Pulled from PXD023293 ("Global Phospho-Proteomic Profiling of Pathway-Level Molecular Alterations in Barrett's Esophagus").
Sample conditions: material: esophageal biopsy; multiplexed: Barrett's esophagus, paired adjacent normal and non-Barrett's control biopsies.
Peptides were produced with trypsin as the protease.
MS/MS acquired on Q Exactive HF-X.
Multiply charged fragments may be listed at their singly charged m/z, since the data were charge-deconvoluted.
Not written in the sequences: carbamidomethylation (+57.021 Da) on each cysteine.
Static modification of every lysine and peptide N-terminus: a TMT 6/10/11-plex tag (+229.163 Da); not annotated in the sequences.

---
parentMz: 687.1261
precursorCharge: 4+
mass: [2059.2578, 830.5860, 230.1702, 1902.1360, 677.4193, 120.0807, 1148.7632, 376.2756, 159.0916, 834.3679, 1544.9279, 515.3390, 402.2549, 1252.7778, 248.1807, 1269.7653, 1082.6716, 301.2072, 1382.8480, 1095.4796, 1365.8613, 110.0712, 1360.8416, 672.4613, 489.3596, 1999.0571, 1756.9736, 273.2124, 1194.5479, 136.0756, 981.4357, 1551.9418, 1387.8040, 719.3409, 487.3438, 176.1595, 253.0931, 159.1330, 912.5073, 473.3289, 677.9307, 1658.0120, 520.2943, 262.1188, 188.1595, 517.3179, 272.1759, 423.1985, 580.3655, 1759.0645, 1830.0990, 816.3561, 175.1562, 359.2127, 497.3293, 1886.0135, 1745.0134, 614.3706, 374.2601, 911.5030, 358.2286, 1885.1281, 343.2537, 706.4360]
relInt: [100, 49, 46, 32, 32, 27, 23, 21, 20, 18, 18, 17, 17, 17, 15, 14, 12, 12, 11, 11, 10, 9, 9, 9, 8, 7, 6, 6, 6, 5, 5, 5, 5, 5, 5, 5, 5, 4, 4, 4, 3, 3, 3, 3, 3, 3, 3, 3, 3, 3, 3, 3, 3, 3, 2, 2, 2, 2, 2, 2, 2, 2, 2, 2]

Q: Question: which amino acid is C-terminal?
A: Lysine [K].

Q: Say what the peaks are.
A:
imm(H) 110.0712
imm(F) 120.0807
imm(W) 159.0916
whole tag 230.1702
b1 359.2127
y1 376.2756
int(GLHD) 423.1985
b5 719.3409
b6-18 816.3561
y3 830.5860
b6 834.3679
b7 981.4357
y5 1082.6716
b8 1095.4796
b9 1194.5479
y7 1252.7778
y8 1365.8613
y9 1551.9418

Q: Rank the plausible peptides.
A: ESGTDDFNVWIGLHDPKK
Estimated probability: 99%

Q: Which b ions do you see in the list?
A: b1, b5, b6, b7, b8 and b9.

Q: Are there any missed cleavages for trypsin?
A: 1 skipped, after K17.

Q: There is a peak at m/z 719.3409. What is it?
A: mz=719.3409; ion=b5; description=the first 5 residues (ESGTD), charge 1+